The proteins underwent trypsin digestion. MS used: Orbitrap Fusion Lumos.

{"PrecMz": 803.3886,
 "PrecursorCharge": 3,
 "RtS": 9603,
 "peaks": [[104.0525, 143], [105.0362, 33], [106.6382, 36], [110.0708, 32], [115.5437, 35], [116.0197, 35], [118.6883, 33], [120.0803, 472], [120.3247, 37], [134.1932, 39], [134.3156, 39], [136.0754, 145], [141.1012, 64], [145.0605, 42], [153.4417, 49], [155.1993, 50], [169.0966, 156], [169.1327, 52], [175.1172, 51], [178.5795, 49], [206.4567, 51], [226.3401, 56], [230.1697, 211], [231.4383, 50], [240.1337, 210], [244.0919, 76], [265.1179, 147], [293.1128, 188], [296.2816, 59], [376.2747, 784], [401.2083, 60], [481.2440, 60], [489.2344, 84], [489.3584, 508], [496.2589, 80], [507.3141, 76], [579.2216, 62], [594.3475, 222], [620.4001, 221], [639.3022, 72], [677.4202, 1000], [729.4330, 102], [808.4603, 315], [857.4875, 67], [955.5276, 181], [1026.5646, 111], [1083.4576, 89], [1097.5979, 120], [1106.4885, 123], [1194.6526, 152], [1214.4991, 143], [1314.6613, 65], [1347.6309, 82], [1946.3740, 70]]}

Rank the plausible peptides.
EYITEGFENMPAAFMGMLK(tmt) 99%

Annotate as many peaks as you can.
- 677.4202: y4+
- 376.2747: y1+
- 489.3584: y2+
- 120.0803: immonium F
- 808.4603: y5+
- 620.4001: y3+
- 230.1697: intact tag
- 240.1337: int. PAA
- 293.1128: b2+
- 955.5276: y6+
- 169.0966: int. PA
- 1194.6526: y9+
- 265.1179: a2+
- 136.0754: immonium Y
- 1214.4991: b10+
- 104.0525: immonium M
- 1097.5979: y8+
- 1026.5646: y7+
- 1083.4576: b9+
- 489.2344: b4-H2O+
- 244.0919: int. EN
- 141.1012: int. PA-CO

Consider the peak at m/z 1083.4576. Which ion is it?
Assignment for m/z 1083.4576: b9+, i.e. the first 9 residues (EYITEGFEN), charge 1+.